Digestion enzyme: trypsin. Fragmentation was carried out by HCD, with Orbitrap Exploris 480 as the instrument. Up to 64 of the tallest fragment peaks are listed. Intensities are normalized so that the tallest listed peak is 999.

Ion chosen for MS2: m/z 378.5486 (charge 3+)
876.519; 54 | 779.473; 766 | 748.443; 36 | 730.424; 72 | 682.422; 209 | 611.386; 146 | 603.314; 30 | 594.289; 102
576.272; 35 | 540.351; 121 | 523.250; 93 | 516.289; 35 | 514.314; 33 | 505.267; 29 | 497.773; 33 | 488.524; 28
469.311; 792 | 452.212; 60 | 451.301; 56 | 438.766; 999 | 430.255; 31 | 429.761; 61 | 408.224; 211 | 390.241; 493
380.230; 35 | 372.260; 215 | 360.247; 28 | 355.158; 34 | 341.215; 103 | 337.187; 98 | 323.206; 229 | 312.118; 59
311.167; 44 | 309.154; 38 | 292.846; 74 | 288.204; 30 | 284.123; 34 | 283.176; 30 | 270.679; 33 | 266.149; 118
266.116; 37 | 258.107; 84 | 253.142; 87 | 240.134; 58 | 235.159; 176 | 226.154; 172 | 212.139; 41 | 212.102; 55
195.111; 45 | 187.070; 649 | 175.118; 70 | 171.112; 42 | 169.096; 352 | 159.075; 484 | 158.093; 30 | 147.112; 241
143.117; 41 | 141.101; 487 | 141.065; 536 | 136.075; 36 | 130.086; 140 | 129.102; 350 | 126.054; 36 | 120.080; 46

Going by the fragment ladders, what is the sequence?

Precursor: m/z 378.5486; charge: 3+; neutral mass: 1132.624 Da.

The y series goes from the C-terminus, and its starting value is water plus a proton (19.018):
y1 147.112: +128.094 = K
y3 372.260: +225.148 = a gap that fits K + P (order open)
y4 469.311: +97.051 = P
y5 540.351: +71.040 = A
y6 611.386: +71.035 = A
y7 682.422: +71.036 = A
y8 779.473: +97.051 = P
y9 876.519: +97.046 = P
Delta mass, final y ion to intact peptide (MH+): 257.11 = a gap that fits A + W, or E + Q (order open)

In the b series, reading runs from the N-terminus and begins at a proton (1.007):
b ion 187.070: +186.063 = a gap that fits W, or A + D, or E + G (order open)
b ion 258.107: +71.037 = A
b ion 355.158: +97.051 = P
b ion 452.212: +97.054 = P
b ion 523.250: +71.038 = A
b ion 594.289: +71.039 = A

That gives (186.063 Da)APPAAAP(225.148 Da)K; these steps do not settle the rest.

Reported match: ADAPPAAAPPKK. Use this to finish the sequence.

- AD: calculated 186.064, observed 186.063
- PK: calculated 225.148, observed 225.148
Whole peptide: calculated 1132.624 Da, measured 1132.624.

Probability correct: 0.99
Fragment ions: 147.112 -> y1 | 372.260 -> y3 | 469.311 -> y4 | 235.159 -> y4 2+ | 540.351 -> y5 | 270.679 -> y5 2+ | 611.386 -> y6 | 682.422 -> y7 | 779.473 -> y8 | 390.241 -> y8 2+ | 876.519 -> y9 | 438.766 -> y9 2+ | 292.846 -> y9 3+ | 187.070 -> b2 | 258.107 -> b3 | 355.158 -> b4 | 452.212 -> b5 | 523.250 -> b6 | 594.289 -> b7 | 129.102 -> y1-H2O | 130.086 -> y1-NH3 | 451.301 -> y4-H2O | 430.255 -> y9-NH3 2+ | 576.272 -> b7-H2O | 159.075 -> a2 | 141.101 -> internal AP-CO | 169.096 -> internal AP | 195.111 -> internal PP | 226.154 -> internal PK | 240.134 -> internal PAA | 266.149 -> internal APP | 284.123 -> internal DAP | 323.206 -> internal PPK | 337.187 -> internal APPA | 408.224 -> internal PPAAA